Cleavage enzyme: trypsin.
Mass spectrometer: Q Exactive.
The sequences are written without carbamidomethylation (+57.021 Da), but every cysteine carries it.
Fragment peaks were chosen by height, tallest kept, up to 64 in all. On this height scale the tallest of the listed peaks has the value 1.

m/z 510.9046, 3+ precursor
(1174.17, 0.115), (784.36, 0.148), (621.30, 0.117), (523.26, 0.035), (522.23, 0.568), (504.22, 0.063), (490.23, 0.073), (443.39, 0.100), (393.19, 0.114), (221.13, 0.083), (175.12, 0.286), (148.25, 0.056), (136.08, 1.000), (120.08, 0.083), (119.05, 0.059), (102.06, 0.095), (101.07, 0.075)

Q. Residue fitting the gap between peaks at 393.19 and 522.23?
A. The distance between the peaks is 129.04, which fits the residue mass of glutamate (E), 129.04.

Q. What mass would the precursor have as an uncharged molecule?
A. Computed: 1529.692 Da. Method: (m/z − 1.00728) × 3.

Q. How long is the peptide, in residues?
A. A total of 13 residues.

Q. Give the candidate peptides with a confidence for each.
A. ALM[Oxidation]TGEQYVESMR
Probability correct: 0.99

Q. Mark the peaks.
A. imm Q at 101.07, imm E at 102.06, imm Y at 136.08, y1 at 175.12, y3 at 393.19, b5 at 490.23, y4-H2O at 504.22, y4 at 522.23, y5 at 621.30, y6 at 784.36

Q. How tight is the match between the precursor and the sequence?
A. Taking 510.9024 as the calculated m/z, the error equals +4.3 ppm.

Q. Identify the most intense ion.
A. That's imm Y at m/z 136.08, in other words the immonium ion of tyrosine.

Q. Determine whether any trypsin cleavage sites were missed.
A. It has none.